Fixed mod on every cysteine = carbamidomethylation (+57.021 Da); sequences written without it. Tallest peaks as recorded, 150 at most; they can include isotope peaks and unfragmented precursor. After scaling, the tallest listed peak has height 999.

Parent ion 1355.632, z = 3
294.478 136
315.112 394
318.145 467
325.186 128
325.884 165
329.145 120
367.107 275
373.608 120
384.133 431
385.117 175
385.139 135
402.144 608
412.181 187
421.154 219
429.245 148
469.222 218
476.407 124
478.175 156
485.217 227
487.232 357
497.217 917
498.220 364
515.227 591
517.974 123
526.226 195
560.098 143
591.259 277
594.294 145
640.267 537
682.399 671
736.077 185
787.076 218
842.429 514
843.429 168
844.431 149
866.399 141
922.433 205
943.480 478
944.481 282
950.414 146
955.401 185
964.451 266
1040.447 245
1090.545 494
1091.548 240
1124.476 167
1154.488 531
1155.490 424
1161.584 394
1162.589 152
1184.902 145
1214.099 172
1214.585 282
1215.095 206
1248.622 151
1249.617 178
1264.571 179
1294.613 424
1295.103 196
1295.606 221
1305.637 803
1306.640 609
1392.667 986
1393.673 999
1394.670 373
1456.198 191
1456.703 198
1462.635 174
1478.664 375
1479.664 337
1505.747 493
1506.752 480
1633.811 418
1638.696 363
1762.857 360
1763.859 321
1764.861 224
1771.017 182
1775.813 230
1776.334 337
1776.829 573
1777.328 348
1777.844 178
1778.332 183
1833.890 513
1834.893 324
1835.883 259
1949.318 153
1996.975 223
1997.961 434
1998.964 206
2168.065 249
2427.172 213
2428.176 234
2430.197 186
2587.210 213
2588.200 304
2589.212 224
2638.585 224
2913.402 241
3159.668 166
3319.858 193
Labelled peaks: 315.11 b3 | 318.15 internal-PYG | 325.19 internal-PQV | 329.15 internal-AEQ | 384.13 b4-H2O | 385.14 b4-H2O isotope | 402.14 b4 | 412.18 internal-PEGQ | 421.15 internal-CPY | 429.25 y4 | 478.18 internal-CPYG | 485.22 internal-PQVC | 487.23 a5 | 497.22 b5-H2O | 498.22 b5-H2O isotope | 515.23 b5 | 526.23 internal-PEGQN | 594.29 internal-PYGLY | 640.27 internal-PEGQNN | 682.40 y6 | 842.43 y7 | 843.43 y7 isotope | 844.43 y7 2nd isotope | 943.48 y8 | 944.48 y8 isotope | 1040.45 b10 | 1090.55 y9 | 1091.55 y9 isotope | 1154.49 b11 | 1155.49 b11 isotope | 1161.58 y10 | 1162.59 y10 isotope | 1214.10 y22(2+) | 1248.62 y11 | 1249.62 y11 isotope | 1305.64 y12 | 1306.64 y12 isotope | 1392.67 y13 | 1393.67 y13 isotope | 1394.67 y13 2nd isotope | 1456.20 y26(2+) | 1456.70 y26(2+) isotope | 1478.66 b14 | 1479.66 b14 isotope | 1505.75 y14 | 1506.75 y14 isotope | 1633.81 y15 | 1638.70 b15 | 1762.86 y16 | 1763.86 y16 isotope | 1764.86 y16 2nd isotope | 1775.81 y32(2+) | 1833.89 y17 | 1834.89 y17 isotope | 1835.88 y17 2nd isotope | 2427.17 y22 | 2428.18 y22 isotope | 2587.21 y23 | 2588.20 y23 isotope | 2589.21 y23 2nd isotope
Best candidate: CPGSLPEGQNNPQVCPYGLYAEQLSGSAFTCPRPANK (secure, 99%)
Modified residues: only the fixed ones
Chemical formula: C174H266N50O57S3
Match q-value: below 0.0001
Species: Dicentrarchus labrax
Precursor neutral mass: 4063.874 Da

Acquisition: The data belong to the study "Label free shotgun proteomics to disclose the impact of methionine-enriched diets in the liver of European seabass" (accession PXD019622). The specimen is from Dicentrarchus labrax. European seabass juveniles were fed plant-based diets with four dietary methionine levels (0.77%, 1%, 1.36% and 1.66% w/w; 1% is the reference diet) for 85 days in triplicate tanks. Liver proteomes of three fish per tank (nine per diet) were compared by label-free shotgun proteomics to assess the hepatic response to methionine supplementation. Conditions of this sample: material: liver; time: 85 days of feeding. Proteins were subjected to digestion with trypsin. Instrument | Q Exactive.